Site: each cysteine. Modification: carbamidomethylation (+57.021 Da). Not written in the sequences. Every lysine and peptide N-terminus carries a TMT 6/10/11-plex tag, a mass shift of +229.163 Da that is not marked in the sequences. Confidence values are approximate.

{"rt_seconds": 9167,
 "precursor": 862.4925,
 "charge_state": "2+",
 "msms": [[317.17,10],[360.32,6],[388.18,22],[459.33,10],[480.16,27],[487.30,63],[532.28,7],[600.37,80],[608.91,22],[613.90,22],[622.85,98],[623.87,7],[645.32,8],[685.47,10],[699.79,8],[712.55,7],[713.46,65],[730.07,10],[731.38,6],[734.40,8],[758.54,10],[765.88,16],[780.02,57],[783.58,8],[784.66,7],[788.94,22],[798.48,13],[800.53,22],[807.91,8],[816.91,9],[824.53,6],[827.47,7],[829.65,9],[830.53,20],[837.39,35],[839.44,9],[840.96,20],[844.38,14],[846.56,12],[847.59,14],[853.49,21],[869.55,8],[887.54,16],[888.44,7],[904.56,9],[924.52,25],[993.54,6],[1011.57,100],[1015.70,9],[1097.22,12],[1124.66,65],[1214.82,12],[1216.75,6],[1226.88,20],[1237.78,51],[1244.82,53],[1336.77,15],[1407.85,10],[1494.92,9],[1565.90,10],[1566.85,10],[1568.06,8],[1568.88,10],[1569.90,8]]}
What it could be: {"SAVLISSKPGCF": 0.99}
Modified residues: only the fixed ones; Elemental formula: C72[13C]8H132N16[15N]2O21S; Theoretical neutral mass: 1722.9744 Da; Cleavages seen: 9 of 11; Order taken from the database: P9-C11
Annotated peaks:
1011.57	y7
622.85	b8(2+)
600.37	b4
1124.66	y8
713.46	b5
487.30	b3
780.02	b11(2+)
1244.82	b8
1237.78	y9
837.39	y5
480.16	y4
924.52	y6
388.18	b2
800.53	b6
853.49	p-18(2+)
1226.88	b8-18
887.54	b7
1336.77	y10
1407.85	y11
317.17	b1
685.47	a5
459.33	a3
783.58	b6-17
869.55	b7-18
888.44	b7+i
993.54	y7-18
360.32	a2
1216.75	a8

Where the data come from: The analysed material came from Rattus norvegicus. Sample details: strain: Han Wistar (RjHan:WI); time: 12 weeks on diet; diet: CDAA and CSAA animals mixed in one TMT plex. Protein digestion was performed with trypsin. The instrument was Orbitrap Fusion Lumos, and the fragmentation method was CID. Fragment masses are of low resolution, good to about 0.5 m/z.